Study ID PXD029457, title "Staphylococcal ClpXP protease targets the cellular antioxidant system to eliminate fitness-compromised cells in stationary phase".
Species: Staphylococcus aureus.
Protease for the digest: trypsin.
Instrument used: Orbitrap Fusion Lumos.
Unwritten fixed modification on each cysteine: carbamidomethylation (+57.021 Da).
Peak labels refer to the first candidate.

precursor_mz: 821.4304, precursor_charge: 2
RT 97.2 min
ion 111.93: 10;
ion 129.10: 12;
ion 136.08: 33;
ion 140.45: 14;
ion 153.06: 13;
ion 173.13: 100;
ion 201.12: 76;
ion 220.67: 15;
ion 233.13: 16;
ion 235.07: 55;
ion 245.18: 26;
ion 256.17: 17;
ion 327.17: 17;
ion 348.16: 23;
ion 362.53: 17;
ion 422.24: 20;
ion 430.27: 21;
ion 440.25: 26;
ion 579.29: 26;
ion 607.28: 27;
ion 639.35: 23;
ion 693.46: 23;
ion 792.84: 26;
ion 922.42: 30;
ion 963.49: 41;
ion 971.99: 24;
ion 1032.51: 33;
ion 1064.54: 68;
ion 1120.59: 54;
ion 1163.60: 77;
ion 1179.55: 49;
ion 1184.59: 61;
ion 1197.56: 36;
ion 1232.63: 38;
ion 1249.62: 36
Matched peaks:
a2 173.13
b2 201.12
internal-SM(ox) 235.07
y2 245.18
b4-H2O 327.17
internal-SM(ox)L 348.16
b5-H2O 440.25
internal-PSHDGL 607.28
b11 1064.54
b12 1163.60
y11 1184.59
b13-H2O 1232.63
ID: TVGSLPSHDGLVSM(ox)LL
Confidence in the match: probable, 90%
Mods: oxidation on M14
Calculated mass: 1640.8444 Da
Precursor mass error: +1.1 ppm
Protein: Large ribosomal subunit protein uL10 (rplJ, P66048)
Location: 125-140
Observed mass: 1640.846 Da
Peptide ends: one end was not made by the enzyme
Order taken from the database: T1-V2, G3-L5, P6-L11, S13-M14